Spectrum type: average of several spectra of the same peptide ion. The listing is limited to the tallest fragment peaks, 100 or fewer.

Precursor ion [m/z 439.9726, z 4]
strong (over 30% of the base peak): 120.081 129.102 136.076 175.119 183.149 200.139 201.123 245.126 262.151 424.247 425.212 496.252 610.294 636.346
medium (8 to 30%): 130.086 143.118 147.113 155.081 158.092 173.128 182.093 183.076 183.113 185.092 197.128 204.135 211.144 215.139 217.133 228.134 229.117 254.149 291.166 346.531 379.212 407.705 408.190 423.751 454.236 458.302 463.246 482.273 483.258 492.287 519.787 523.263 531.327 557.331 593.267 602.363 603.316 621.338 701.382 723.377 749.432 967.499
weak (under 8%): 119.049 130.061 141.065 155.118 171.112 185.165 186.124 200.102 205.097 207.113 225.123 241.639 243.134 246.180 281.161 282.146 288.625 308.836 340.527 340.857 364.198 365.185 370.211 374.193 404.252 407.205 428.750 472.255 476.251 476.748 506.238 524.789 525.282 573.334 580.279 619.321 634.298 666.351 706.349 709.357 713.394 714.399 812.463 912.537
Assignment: QAVTM(ox)DKPFLNAYSR - secure, 99%
Calculated monoisotopic mass: 1755.8614 Da; Intensity explained: 39%; Source protein: Malate synthase A (aceB, P08997); Order not fixed by the main ion series: Q1-A2, V3-K7, P8-F9
Fragment assignments: 120.081 [F immonium] | 136.076 [Y immonium] | 158.092 [y1-17] | 175.119 [y1] | 182.093 [b2-18] | 183.076 [b2-17] | 200.102 [b2] | 245.126 [y2-17] | 262.151 [y2] | 281.161 [b3-18] | 282.146 [b3-17] | 407.205 [y3-18] | 408.190 [y3-17] | 425.212 [y3] | 472.255 [internal-PFLN] | 483.258 [b5-64] | 496.252 [y4] | 593.267 [y5-17] | 610.294 [y5] | 706.349 [y6-17] | 723.377 [y6] | 967.499 [y8]

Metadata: Species sampled: Escherichia coli. Acquired with HCD fragmentation.